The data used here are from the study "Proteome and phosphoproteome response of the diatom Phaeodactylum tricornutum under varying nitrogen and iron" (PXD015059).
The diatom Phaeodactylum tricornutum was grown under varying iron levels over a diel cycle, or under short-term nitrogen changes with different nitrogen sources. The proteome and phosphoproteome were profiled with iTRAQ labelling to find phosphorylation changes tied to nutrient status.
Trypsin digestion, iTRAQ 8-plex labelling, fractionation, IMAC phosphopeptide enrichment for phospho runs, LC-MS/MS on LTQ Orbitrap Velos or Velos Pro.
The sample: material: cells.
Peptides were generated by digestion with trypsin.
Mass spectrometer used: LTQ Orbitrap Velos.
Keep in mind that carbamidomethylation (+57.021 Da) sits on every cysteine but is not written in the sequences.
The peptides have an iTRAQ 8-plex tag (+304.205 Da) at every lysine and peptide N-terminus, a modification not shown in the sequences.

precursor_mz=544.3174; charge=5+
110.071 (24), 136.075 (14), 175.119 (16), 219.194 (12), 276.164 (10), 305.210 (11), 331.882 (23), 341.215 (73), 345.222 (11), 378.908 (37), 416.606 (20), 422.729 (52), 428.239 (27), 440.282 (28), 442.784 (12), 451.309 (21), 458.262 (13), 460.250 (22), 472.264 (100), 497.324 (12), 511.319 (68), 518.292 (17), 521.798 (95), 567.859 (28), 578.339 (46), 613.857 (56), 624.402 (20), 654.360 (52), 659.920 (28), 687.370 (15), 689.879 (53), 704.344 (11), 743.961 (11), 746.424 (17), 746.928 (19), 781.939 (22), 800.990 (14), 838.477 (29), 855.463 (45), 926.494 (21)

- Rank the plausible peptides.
  1. RGDPNVVIALAGNKADLETR | high

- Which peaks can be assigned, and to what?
  b6(2+) = 472.264, b7(2+) = 521.798, b9(2+) = 613.857, y10(2+) = 689.879, b5(2+) = 422.729, y9(2+) = 654.360, b8(2+) = 578.339, y13(2+) = 838.477, y10(3+) = 460.250, y12(2+) = 781.939, b6-NH3 = 926.494, y11(2+) M+1 = 746.928, y4 = 518.292, y11(2+) = 746.424, y1 = 175.119, whole tag = 305.210, y2 = 276.164

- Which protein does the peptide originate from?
  Uncharacterized protein (Rab5a, B7FSB0), residues 116 to 135.

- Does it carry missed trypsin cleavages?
  Uncut after R1 and K14; total 2.

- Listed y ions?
  y1, y2, y4, y9, y10, y11, y12 and y13.

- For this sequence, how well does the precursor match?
  The theoretical m/z is 544.3162, which gives an error of +2.2 ppm.